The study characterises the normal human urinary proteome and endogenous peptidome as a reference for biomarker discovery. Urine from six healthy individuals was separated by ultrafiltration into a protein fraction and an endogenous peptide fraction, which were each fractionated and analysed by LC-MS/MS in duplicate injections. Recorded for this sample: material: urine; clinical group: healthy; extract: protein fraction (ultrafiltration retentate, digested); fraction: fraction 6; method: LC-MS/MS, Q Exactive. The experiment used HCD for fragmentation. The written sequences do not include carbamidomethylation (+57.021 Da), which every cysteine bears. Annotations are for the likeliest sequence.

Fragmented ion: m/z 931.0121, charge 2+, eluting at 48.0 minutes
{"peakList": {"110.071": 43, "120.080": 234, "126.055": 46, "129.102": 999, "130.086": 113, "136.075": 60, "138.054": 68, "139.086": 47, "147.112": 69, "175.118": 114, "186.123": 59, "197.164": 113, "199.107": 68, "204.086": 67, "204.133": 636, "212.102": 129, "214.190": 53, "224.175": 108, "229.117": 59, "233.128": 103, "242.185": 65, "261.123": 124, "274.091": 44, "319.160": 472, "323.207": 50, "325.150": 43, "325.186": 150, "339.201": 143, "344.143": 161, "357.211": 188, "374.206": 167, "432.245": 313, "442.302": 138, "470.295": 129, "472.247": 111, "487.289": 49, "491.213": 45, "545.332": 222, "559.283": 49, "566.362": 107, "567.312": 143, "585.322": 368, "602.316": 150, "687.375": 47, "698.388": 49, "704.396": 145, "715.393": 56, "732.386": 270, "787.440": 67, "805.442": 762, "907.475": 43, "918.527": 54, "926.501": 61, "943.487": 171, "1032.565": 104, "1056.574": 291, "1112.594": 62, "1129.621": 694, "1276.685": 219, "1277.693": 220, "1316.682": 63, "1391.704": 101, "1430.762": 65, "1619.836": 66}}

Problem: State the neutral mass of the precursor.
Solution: Applying (m/z − 1.00728) × 2 yields 1860.010 Da.

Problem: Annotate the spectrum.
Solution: 147.112 (y1+ +K), 204.133 (y2+ +G), 319.160 (y3+ +D), 432.245 (y4+ +L), 545.332 (y5+ +L), 805.442 (y7+ +PY), 918.527 (y8+ +L), 1032.565 (y9+ +N), 1129.621 (y10+ +P), 1276.685 (y11+ +F), 1391.704 (y12+ +D), 1619.836 (y14+ +DL), 242.185 (b2+ +KL), 357.211 (b3+ +D), 470.295 (b4+ +L), 585.322 (b5+ +D), 732.386 (b6+ +F), 943.487 (b8+ +PN), 472.247 (b8++), 1056.574 (b9+ +L), 1316.682 (b11+ +PY), 715.393 (b12++ +L), 129.102 (y1-H2O+), 130.086 (y1-NH3+), 186.123 (y2-H2O+), 787.440 (y7-H2O+), 1112.594 (y10-NH3+), 224.175 (b2-H2O+), 339.201 (b3-H2O+), 567.312 (b5-H2O+), 214.190 (a2+), 442.302 (a4+), 704.396 (a6+), 212.102 (internal PN), 229.117 (internal LD), 233.128 (internal PY-CO), 261.123 (internal PY), 325.186 (internal PNL), 344.143 (internal DLD), 374.206 (internal LPY), 487.289 (internal LPYL), 491.213 (internal DLDF), 602.316 (internal PYLLD), 698.388 (internal PNLPYL), 120.080 (Imm-F), 136.075 (Imm-Y), 1277.693 (y11+ 13C)

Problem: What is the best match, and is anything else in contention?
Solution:
1) KLDLDFPNLPYLLDGK (secure, 99%)

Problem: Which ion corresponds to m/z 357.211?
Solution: m/z 357.211 is labelled b3+, which refers to the first 3 residues (KLD), charge 1+.

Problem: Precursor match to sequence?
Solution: Calculated m/z: 931.0089; error: +3.4 ppm.

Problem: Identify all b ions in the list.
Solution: b2, b3, b4, b5, b6, b8, b9, b11 and b12.

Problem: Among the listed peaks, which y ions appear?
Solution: y1, y2, y3, y4, y5, y7, y8, y9, y10, y11, y12 and y14.